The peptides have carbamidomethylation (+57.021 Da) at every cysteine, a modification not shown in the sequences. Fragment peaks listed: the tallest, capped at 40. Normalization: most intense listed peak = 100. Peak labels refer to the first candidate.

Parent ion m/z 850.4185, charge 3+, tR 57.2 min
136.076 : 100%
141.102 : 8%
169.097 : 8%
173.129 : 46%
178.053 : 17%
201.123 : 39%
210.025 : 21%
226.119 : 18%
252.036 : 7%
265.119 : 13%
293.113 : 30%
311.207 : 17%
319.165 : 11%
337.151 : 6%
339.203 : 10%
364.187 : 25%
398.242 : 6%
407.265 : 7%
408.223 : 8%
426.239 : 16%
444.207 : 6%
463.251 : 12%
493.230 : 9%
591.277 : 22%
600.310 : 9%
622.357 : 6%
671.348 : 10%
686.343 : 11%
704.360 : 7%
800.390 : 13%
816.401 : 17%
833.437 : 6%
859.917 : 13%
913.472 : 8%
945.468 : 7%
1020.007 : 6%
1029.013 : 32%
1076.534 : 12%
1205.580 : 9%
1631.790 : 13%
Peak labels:
463.25	y5
600.31	y6 +H
671.35	y7 +A
800.39	y8 +E
913.47	y9 +I
1076.53	y10 +Y
1205.58	y11 +E
1631.79	y15
816.40	y15 2+
859.92	y16 2+ +S
1029.01	y20 2+
201.12	b2 +SL
364.19	b3 +Y
493.23	b4 +E
1020.01	y20-H2O 2+
173.13	a2
141.10	int. PA-CO
169.10	int. PA
226.12	int. PAG
265.12	int. YE-CO
293.11	int. YE
339.20	int. PAGL
136.08	imm. Y
Proposed peptide: SLYEPAGLSPESLEYIEAHGTGTK
Certainty: confident
Chemical formula: C113H173N27O40; Calculated mass: 2548.2333 Da; Backbone bonds with an ion: 12 of 23; Protein: Fatty acid synthase (FASN, A0ABI7YDG3); Organism: Felis catus; Order taken from the database: S1-L2, P5-L8, P10-L13, G20-K24

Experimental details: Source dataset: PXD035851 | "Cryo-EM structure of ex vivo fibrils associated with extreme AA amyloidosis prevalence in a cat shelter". The sample was prepared from Felis catus. Sample conditions: strain: domestic short hair; material: kidney; health: AA amyloidosis with renal failure; setting: animal shelter. Enzymatic digestion was performed using trypsin. Instrument used: Q Exactive. Fragmentation used: HCD.